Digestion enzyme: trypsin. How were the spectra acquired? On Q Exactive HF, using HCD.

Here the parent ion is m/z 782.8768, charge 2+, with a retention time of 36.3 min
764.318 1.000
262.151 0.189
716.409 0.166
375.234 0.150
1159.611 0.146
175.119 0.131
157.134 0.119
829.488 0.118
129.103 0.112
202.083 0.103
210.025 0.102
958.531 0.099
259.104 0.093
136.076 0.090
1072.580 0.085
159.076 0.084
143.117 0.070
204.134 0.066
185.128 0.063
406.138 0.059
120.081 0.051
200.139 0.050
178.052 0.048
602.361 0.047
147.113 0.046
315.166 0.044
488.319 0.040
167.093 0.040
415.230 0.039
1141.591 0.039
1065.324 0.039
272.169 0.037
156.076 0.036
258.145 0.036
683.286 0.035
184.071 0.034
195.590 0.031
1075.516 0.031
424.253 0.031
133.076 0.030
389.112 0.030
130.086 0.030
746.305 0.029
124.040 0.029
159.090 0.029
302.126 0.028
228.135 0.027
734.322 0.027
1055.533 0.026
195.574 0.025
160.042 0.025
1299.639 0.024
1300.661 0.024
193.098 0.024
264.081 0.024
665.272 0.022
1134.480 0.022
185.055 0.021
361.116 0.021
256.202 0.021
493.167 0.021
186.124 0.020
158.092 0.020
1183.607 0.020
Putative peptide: (cam)-SGGM(ox)SNELNNIISR, 70% / something else, 30%
Precursor neutral mass: 1563.739 Da
Explained peaks: y2 at 262.151, y6 at 716.409, y3 at 375.234, y10 at 1159.611, y1 at 175.119, y7 at 829.488, b2 at 202.083, y8 at 958.531, b3 at 259.104, y9 at 1072.580, b4 at 406.138, y5 at 602.361, y4 at 488.319, y10-H2O at 1141.591, b2-H2O at 184.071, b5 at 493.167, y1-NH3 at 158.092